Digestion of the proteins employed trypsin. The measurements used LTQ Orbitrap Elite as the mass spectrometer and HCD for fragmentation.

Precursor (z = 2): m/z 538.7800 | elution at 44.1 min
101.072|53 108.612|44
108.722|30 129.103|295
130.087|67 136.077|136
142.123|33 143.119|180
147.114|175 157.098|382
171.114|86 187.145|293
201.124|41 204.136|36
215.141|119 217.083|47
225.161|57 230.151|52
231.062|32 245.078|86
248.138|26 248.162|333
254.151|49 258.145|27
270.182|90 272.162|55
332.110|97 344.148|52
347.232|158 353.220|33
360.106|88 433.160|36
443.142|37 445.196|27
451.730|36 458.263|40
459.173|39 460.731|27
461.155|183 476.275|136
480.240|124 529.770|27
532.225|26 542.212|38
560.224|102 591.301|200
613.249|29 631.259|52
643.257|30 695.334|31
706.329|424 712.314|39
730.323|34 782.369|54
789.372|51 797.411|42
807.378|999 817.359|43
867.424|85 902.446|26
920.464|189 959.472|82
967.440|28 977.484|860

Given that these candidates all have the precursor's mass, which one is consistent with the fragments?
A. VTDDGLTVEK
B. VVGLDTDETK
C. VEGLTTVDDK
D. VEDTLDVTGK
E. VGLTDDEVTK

E.

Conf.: very strong, 99%
Fragment annotation:
147.11: y1
248.16: y2
347.23: y3
476.28: y4
591.30: y5
706.33: y6
807.38: y7
920.46: y8
460.73: y8^2
977.48: y9
157.10: b2
270.18: b3
730.32: b7
130.09: y1-NH3
230.15: y2-H2O
458.26: y4-H2O
789.37: y7-H2O
902.45: y8-H2O
451.73: y8-H2O^2
959.47: y9-H2O
480.24: y9-H2O^2
353.22: b4-H2O
712.31: b7-H2O
129.10: a2
529.77: precursor-H2O^2
143.12: int GL-CO
171.11: int GL
187.15: int LT-CO
201.12: int VT
215.14: int LT
217.08: int TD
231.06: int DD
245.08: int DE
254.15: int GLT-H2O
272.16: int GLT
332.11: int TDD
344.15: int DEV
360.11: int DDE
445.20: int LTDD
459.17: int DDEV
461.16: int TDDE